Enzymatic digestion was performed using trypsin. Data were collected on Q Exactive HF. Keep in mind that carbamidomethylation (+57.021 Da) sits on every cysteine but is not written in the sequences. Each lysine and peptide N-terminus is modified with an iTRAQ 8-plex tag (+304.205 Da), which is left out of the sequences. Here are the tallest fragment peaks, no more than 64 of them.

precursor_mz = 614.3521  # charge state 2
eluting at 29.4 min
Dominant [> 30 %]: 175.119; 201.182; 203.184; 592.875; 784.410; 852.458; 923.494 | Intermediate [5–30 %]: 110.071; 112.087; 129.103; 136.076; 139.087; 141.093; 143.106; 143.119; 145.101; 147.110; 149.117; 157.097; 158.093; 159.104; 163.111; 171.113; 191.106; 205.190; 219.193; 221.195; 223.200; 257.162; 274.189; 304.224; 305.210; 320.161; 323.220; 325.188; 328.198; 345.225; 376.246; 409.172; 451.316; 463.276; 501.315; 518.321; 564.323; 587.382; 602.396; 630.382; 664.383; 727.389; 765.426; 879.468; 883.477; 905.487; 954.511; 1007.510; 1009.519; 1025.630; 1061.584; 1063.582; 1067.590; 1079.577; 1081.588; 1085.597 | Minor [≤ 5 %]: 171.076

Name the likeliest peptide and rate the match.
ASTYGVAVR
Match probability: 0.99

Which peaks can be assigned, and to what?
112.087: Imm-R-NH3, 136.076: Imm-Y, 158.093: y1-NH3+, 175.119: y1+, 257.162: y2-NH3+, 274.189: y2+, 305.210: whole tag, 320.161: internal YGV, 328.198: y3-NH3+, 345.225: y3+, 376.246: b1+, 409.172: internal STYG, 463.276: b2+, 501.315: y5+, 564.323: b3+, 664.383: y6+, 727.389: b4+, 765.426: y7+, 784.410: b5+, 852.458: y8+, 883.477: b6+, 954.511: b7+

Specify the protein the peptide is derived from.
Cingulin (A0A8C2NG03), residues 48 to 56; number of other genes with the same peptide: 1.